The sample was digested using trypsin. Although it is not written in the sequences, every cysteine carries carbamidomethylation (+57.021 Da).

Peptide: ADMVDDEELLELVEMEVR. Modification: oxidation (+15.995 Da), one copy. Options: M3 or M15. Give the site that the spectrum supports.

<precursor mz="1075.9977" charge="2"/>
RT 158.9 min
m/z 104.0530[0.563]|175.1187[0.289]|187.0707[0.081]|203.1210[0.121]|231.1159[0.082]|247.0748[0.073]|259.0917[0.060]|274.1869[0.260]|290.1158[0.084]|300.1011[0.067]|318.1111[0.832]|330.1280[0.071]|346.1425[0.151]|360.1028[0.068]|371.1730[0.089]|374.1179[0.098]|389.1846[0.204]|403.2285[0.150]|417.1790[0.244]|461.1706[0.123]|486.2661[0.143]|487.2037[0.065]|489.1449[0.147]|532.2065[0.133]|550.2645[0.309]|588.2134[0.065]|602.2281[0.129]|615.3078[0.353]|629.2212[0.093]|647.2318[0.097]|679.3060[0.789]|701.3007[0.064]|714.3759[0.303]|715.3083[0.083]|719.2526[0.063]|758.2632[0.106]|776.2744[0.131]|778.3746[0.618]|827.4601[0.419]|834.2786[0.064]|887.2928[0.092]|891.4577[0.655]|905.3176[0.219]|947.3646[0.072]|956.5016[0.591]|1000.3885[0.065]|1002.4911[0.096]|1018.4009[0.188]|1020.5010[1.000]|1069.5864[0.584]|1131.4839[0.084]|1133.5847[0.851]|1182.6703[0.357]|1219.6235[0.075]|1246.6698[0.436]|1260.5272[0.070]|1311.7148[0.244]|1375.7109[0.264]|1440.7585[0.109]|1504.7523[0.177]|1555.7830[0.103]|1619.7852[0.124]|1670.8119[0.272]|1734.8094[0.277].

The site is M15, and the peptide is written ADMVDDEELLELVEM(+15.99)EVR. Putting the modification on M15 matches b3 at 318.1111, y8 at 1020.5010 and y9 at 1133.5847; putting it on M3 does not.

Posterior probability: 0.99
Identified fragments: y1 (175.1187) | y2 (274.1869) | y3 (403.2285) | y4 (550.2645) | y5 (679.3060) | y6 (778.3746) | y7 (891.4577) | y8 (1020.5010) | y9 (1133.5847) | y10 (1246.6698) | y11 (1375.7109) | y12 (1504.7523) | y13 (1619.7852) | y14 (1734.8094) | b2 (187.0707) | b3 (318.1111) | b4 (417.1790) | b5 (532.2065) | b6 (647.2318) | b7 (776.2744) | b8 (905.3176) | b9 (1018.4009) | b10 (1131.4839) | b11 (1260.5272) | y4-CH4SO (486.2661) | y5-CH4SO (615.3078) | y6-CH4SO (714.3759) | y7-CH4SO (827.4601) | y8-CH4SO (956.5016) | y8-H2O (1002.4911) | y9-CH4SO (1069.5864) | y10-CH4SO (1182.6703) | y11-CH4SO (1311.7148) | y12-CH4SO (1440.7585) | y13-CH4SO (1555.7830) | y14-CH4SO (1670.8119) | b3-H2O (300.1011) | b6-H2O (629.2212) | b7-H2O (758.2632) | b9-H2O (1000.3885) | a3 (290.1158) | a4 (389.1846) | internal MV-CO (203.1210) | internal MV (231.1159) | internal DM (247.0748) | internal EE (259.0917) | internal VDD (330.1280) | internal DMV (346.1425) | internal DDE (360.1028) | internal DEE (374.1179) | internal DMVD (461.1706) | internal DEEL (487.2037) | internal DDEE (489.1449) | M immonium (104.0530)